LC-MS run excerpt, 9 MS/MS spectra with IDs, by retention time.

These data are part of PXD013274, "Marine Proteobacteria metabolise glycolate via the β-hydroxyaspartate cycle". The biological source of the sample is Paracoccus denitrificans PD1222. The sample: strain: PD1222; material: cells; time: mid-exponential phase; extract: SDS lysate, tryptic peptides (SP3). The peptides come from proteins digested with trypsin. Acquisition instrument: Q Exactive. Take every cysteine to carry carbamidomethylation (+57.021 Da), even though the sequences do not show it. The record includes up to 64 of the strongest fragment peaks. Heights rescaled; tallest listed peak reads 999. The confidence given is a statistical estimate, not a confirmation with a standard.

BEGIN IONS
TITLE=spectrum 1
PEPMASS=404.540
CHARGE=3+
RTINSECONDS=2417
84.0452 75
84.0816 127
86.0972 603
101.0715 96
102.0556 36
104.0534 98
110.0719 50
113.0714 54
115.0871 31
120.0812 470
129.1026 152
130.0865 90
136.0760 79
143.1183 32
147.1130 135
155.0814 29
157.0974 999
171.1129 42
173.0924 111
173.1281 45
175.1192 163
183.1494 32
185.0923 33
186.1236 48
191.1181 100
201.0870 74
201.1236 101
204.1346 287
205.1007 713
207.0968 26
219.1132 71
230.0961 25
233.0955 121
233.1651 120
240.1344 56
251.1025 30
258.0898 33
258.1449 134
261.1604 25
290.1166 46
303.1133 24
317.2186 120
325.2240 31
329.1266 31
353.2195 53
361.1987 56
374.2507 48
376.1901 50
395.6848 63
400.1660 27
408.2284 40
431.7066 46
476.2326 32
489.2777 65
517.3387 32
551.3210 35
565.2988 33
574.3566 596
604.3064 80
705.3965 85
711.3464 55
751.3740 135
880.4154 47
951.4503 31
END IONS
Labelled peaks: imm E-H2O (84.0452), imm K-NH3 (84.0816), imm L/I (86.0972), imm E (102.0556), imm F (120.0812), y1 (175.1192), a2 (233.1651), b2 (261.1604), y3 (374.2507), y6²⁺ (376.1901), y7-H2O²⁺ (431.7066), y8²⁺ (476.2326), y4 (489.2777), y5 (604.3064), y6 (751.3740), y7 (880.4154), y8 (951.4503)
Assignment: IFAEFDDAKR
Confidence: near certain, 99%
Chemical formula: C55H82N14O17
From protein: Transcriptional regulator, LysR family (Pden_0231, A1AYK1)
Organism: Paracoccus denitrificans
Looks chimeric with: TMGLSIGK [z=2] - y1 (147.1130), y2 (204.1346), b2 (233.0955), b3 (290.1166), y3 (317.2186), y6 (574.3566), y7 (705.3965)

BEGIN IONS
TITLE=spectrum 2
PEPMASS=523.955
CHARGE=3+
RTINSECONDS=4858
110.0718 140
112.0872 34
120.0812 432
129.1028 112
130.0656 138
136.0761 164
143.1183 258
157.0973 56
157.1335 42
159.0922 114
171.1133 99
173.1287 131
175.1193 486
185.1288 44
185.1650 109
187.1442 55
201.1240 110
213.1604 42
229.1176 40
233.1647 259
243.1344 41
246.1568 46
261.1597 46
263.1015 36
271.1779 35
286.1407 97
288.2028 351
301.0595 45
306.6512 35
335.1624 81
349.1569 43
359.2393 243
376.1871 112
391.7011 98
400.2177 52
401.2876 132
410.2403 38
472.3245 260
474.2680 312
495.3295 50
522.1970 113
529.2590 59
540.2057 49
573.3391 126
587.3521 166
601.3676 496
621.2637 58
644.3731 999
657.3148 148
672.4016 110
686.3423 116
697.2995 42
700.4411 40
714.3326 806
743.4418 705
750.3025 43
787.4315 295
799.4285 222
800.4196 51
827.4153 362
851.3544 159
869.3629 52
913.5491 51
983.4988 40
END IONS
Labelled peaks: imm R-NH3 (112.0872), internal-VG-CO (129.1028), internal-GI-CO (143.1183), internal-VG (157.0973), internal-LA-CO (157.1335), imm W (159.0922), internal-GI (171.1133), y1 (175.1193), internal-LA (185.1288), internal-IV-CO (185.1650), internal-LD-CO (201.1240), internal-IV (213.1604), internal-LD (229.1176), y2 (246.1568), internal-GLD (286.1407), b6-NH3²⁺ (349.1569), y3 (359.2393), y4 (474.2680), y5 (587.3521), y6 (644.3731), b5 (657.3148), a6 (686.3423), b6-NH3 (697.2995), b6 (714.3326), y7 (743.4418), b7 (827.4153), y9 (913.5491), b9 (983.4988)
Assignment: ARDWQGIVGLDLAR
Confidence: near certain, 99%
Chemical formula: C69H112N22O20
From protein: Carbamoyl phosphate synthase small chain (carA, A1B413)
Organism: Paracoccus denitrificans

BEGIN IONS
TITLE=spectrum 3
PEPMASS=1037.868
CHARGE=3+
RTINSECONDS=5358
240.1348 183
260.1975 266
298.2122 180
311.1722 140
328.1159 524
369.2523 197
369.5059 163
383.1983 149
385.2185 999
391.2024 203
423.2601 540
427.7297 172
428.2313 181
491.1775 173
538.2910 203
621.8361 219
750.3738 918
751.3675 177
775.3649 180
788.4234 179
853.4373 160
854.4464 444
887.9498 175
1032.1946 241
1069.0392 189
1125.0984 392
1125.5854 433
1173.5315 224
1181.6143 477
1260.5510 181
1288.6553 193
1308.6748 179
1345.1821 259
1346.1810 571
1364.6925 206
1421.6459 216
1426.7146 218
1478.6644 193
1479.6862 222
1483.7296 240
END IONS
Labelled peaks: y2 (260.1975), internal-PDD (328.1159), b3 (385.2185), y3 (423.2601), b7²⁺ (427.7297), b7²⁺ isotope (428.2313), internal-PDDY (491.1775), y4 (538.2910), b11²⁺ (621.8361), y6 (750.3738), b14²⁺ (788.4234), b7 (854.4464), p-NH3³⁺ (1032.1946), b21²⁺ (1125.0984), b22²⁺ (1181.6143), y12-H2O (1288.6553), b25²⁺ (1345.1821), b26²⁺ (1426.7146)
Assignment: IRDTRPDAVFAPHVETAAGMILPDDYIK
Confidence: very likely, 90%
Chemical formula: C139H219N37O42S
From protein: Aminotransferase, class V (Pden_1395, A1B1V2)
Organism: Paracoccus denitrificans

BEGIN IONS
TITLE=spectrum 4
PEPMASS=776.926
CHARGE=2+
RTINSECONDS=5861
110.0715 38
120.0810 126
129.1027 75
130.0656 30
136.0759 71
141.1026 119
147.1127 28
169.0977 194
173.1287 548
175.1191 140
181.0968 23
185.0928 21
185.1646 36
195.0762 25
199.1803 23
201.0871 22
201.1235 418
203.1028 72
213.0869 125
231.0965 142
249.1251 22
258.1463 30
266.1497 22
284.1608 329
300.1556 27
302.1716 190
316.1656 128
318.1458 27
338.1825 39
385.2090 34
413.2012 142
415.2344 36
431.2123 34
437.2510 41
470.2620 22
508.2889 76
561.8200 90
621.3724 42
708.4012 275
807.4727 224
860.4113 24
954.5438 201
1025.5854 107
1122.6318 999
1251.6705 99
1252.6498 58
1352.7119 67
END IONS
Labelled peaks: imm F (120.0810), imm Y (136.0759), internal-PA-CO (141.1026), internal-PA (169.0977), a2 (173.1287), y1 (175.1191), b2 (201.1235), internal-TE-CO (203.1028), internal-TE-H2O (213.0869), internal-TE (231.0965), b3-H2O (284.1608), b3 (302.1716), internal-PAF (316.1656), y2 (338.1825), b4-H2O (413.2012), internal-PAFV (415.2344), b4 (431.2123), y3 (437.2510), y4 (508.2889), y10²⁺ (561.8200), y5 (621.3724), y6 (708.4012), y7 (807.4727), y8 (954.5438), y9 (1025.5854), y10 (1122.6318), y11 (1251.6705), y12 (1352.7119)
Assignment: SLTEPAFVSLAVYR
Confidence: near certain, 99%
Chemical formula: C72H113N17O21
From protein: Serine acetyltransferase (Pden_1293, A1B1K4)
Organism: Paracoccus denitrificans

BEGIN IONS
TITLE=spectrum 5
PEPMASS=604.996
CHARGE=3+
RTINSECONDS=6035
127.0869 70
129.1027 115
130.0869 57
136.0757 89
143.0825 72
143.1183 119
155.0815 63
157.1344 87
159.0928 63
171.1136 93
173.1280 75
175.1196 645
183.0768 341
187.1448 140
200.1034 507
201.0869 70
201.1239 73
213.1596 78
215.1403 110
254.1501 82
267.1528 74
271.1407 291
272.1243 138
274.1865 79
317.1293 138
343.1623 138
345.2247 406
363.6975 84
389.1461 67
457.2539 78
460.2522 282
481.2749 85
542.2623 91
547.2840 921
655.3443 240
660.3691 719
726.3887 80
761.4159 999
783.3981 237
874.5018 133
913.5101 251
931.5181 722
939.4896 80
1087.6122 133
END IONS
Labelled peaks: internal-AA (143.0825), internal-GL-CO (143.1183), internal-GL (171.1136), internal-LS-CO (173.1280), y1 (175.1196), b2-NH3 (183.0768), internal-LT-CO (187.1448), b2 (200.1034), internal-AE (201.0869), internal-LS (201.1239), internal-LT (215.1403), b3 (271.1407), internal-AAE (272.1243), y2 (274.1865), internal-AAEA (343.1623), y3 (345.2247), y4 (460.2522), b6 (542.2623), y5 (547.2840), b7 (655.3443), y6 (660.3691), y7 (761.4159), b9 (783.3981), y8 (874.5018), y9-H2O (913.5101), y9 (931.5181), b11 (939.4896), y11 (1087.6122)
Assignment: AQAAEALAGVGLTLSDAVR
Confidence: near certain, 99%
Chemical formula: C77H133N23O27
From protein: Addiction module antitoxin, RelB/DinJ family (Pden_3591, A1B815)
Organism: Paracoccus denitrificans

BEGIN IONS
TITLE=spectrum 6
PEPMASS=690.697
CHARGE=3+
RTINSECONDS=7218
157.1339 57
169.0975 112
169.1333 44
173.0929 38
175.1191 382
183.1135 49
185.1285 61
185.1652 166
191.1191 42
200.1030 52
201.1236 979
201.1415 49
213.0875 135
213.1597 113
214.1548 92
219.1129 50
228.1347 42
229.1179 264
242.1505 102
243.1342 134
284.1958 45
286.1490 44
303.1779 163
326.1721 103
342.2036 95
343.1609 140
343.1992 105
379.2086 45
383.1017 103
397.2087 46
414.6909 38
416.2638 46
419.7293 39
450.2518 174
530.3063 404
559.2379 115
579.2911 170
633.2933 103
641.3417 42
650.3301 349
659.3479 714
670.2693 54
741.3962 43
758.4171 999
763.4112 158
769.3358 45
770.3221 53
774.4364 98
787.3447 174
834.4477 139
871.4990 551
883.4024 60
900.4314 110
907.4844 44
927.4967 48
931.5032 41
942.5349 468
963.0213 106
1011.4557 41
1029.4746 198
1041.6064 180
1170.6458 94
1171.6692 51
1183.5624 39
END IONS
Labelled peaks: internal-AI-CO (157.1339), y1 (175.1191), internal-AI (185.1285), internal-VL-CO (185.1652), a2 (201.1236), internal-VL (213.1597), internal-IQ-CO (214.1548), internal-LN (228.1347), b2 (229.1179), internal-IQ (242.1505), internal-LE (243.1342), internal-VAI (284.1958), y2-NH3 (286.1490), y2 (303.1779), internal-EVL (342.2036), b3 (343.1609), y3 (416.2638), y4 (530.3063), b5 (559.2379), y5-H2O (641.3417), y5 (659.3479), b6-H2O (670.2693), y6-NH3 (741.3962), y6 (758.4171), b7-H2O (769.3358), b7-NH3 (770.3221), b7 (787.3447), y7 (871.4990), b8-NH3 (883.4024), b8 (900.4314), y8 (942.5349), b9-H2O (1011.4557), b9 (1029.4746), y9 (1041.6064), y10 (1170.6458)
Assignment: DLNDTEVLEVAIVENIQR
Confidence: near certain, 99%
Chemical formula: C88H148N24O33
From protein: ParB-like partition protein (Pden_0007, A1AXY0)
Organism: Paracoccus denitrificans

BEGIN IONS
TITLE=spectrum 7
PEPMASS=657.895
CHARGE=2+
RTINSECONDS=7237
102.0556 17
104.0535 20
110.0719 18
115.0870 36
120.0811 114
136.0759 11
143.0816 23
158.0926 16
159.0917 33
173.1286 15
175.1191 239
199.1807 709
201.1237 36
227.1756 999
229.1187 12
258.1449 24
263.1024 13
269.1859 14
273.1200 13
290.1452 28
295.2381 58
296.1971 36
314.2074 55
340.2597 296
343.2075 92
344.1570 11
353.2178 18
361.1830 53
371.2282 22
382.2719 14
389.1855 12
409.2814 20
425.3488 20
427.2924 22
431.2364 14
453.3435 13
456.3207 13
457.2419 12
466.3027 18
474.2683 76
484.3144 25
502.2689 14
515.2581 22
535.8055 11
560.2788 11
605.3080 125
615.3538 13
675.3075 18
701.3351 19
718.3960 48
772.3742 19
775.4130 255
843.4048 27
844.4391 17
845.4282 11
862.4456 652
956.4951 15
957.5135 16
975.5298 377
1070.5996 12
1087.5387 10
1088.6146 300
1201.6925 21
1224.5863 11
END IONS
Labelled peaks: imm M (104.0535), y1-NH3 (158.0926), internal-LS-CO (173.1286), y1 (175.1191), a2 (199.1807), internal-LS (201.1237), b2 (227.1756), internal-LSG (258.1449), y2-NH3 (273.1200), y2 (290.1452), internal-LLS-H2O (296.1971), internal-LLS (314.2074), b3 (340.2597), y3-NH3 (344.1570), y3 (361.1830), internal-LLSG (371.2282), internal-SGLM (389.1855), a4 (425.3488), internal-LLLS (427.2924), b4 (453.3435), y4-NH3 (457.2419), y4 (474.2683), y10-H2O²⁺ (535.8055), y5 (605.3080), y6 (718.3960), y7 (775.4130), y8-H2O (844.4391), y8 (862.4456), y9-H2O (957.5135), y9 (975.5298), y10-H2O (1070.5996), y10 (1088.6146), y11 (1201.6925)
Assignment: LLLLSGLMLADR
Confidence: near certain, 99%
Chemical formula: C59H107N15O16S
From protein: Cell division protein ZapA (Pden_1881, A1B382)
Organism: Paracoccus denitrificans

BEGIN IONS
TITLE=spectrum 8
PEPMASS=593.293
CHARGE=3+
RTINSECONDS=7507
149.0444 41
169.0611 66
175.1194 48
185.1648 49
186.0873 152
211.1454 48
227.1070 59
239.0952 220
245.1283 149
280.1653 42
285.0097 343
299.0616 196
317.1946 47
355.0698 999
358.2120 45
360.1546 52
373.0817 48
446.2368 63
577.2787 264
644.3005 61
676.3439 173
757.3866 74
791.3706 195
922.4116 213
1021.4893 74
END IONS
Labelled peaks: b2-NH3 (169.0611), y1 (175.1194), b2 (186.0873), y3 (317.1946), internal-PFI (358.2120), internal-DPF (360.1546), y4 (446.2368), y5 (577.2787), b6 (644.3005), y6 (676.3439), b7 (757.3866), y7 (791.3706), y8 (922.4116), y9 (1021.4893)
Assignment: GQVDPFIVMDVMEAAR
Confidence: near certain, 99%
Chemical formula: C77H124N20O24S2
From protein: Aminotransferase (Pden_1818, A1B321)
Organism: Paracoccus denitrificans

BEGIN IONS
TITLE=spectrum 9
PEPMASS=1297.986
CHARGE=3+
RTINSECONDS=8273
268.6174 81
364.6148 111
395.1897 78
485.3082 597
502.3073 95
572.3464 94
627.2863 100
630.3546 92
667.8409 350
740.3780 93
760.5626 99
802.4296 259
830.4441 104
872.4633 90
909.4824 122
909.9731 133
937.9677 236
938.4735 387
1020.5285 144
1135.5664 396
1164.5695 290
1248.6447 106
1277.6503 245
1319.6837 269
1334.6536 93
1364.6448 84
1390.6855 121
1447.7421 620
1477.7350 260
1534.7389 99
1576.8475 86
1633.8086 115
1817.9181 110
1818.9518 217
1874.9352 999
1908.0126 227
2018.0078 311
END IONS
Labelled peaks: b4 (395.1897), y4 (485.3082), y5 (572.3464), y7 (802.4296), b8 (830.4441), y18²⁺ (937.9677), y18²⁺ isotope (938.4735), y9 (1020.5285), y10 (1135.5664), y11 (1248.6447), y12 (1319.6837), b13 (1364.6448), y14 (1447.7421), b14 (1477.7350), b15 (1534.7389), y15 (1633.8086), y18 (1874.9352), b19 (2018.0078)
Assignment: AEPPPPIQGNAYELGLEQLPGSWGAAIDAFETSPQIK
Confidence: very likely, 90%
Chemical formula: C177H267N43O56
From protein: Glutamate--putrescine ligase (Pden_3702, A1B8C5)
Organism: Paracoccus denitrificans